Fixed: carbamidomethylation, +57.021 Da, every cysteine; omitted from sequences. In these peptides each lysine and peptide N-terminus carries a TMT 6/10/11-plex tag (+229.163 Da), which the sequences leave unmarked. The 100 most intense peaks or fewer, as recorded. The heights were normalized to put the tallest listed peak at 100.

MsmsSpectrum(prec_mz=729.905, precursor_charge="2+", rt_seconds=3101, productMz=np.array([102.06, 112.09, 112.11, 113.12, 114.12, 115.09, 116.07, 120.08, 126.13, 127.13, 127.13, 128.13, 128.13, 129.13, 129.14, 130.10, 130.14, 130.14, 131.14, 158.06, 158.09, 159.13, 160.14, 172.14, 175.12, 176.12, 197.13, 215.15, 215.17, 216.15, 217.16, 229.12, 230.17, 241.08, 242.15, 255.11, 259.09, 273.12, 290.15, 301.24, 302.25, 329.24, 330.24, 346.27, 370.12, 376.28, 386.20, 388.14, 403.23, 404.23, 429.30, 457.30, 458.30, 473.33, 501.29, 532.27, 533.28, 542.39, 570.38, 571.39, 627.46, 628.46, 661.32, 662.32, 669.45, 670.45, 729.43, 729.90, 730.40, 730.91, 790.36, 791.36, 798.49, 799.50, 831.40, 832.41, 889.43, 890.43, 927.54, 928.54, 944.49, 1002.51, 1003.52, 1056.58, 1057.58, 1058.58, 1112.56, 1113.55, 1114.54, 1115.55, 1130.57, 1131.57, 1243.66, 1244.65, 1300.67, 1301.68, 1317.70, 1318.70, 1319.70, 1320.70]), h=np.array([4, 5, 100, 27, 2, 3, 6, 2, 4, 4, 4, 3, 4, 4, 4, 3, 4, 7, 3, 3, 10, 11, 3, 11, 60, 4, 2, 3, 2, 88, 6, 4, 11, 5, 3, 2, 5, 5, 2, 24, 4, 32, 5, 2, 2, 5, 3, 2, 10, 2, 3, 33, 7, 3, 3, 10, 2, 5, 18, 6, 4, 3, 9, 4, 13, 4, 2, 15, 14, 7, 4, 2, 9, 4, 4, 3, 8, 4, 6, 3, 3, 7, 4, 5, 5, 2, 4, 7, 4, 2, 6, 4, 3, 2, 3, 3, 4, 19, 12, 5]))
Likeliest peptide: NLIVEEEDLR - 0.60; or NLIVEEELDR - 0.35
Explained peaks (best match): Imm-E = 102.06, Imm-R-NH3 = 112.09, tag reporter = 126.13, tag reporter = 127.13, tag reporter = 127.13, tag reporter = 128.13, tag reporter = 128.13, tag reporter = 129.13, tag reporter = 129.14, tag reporter = 130.14, tag reporter = 130.14, tag reporter = 131.14, y1-NH3 = 158.09, y1 = 175.12, y1 isotope = 176.12, intact tag = 230.17, internal EEE-H2O = 370.12, y3-NH3 = 386.20, internal EEE = 388.14, y3 = 403.23, y3 isotope = 404.23, a2 = 429.30, b2 = 457.30, b2 isotope = 458.30, y4 = 532.27, y4 isotope = 533.28, a3 = 542.39, b3 = 570.38, b3 isotope = 571.39, y5 = 661.32, y5 isotope = 662.32, b4 = 669.45, b4 isotope = 670.45, prec++ = 729.90, prec++ isotope = 730.40, prec++ 2nd isotope = 730.91, y6 = 790.36, y6 isotope = 791.36, b5 = 798.49, b5 isotope = 799.50, y7 = 889.43, y7 isotope = 890.43, b6 = 927.54, b6 isotope = 928.54, y8 = 1002.51, y8 isotope = 1003.52, b7 = 1056.58, b7 isotope = 1057.58, b7 2nd isotope = 1058.58

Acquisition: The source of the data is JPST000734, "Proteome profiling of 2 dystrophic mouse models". Taxon: Mus musculus. Sample conditions: strain: C57BL/6 background; material: tibialis anterior muscle; health: mixed: healthy and Duchenne muscular dystrophy models; multiplexed genotypes: wild type, mdx, mdx52 (3 mice each); fraction: IEF fraction 21. Digest: trypsin. Note that the data were acquired on Q Exactive with HCD fragmentation.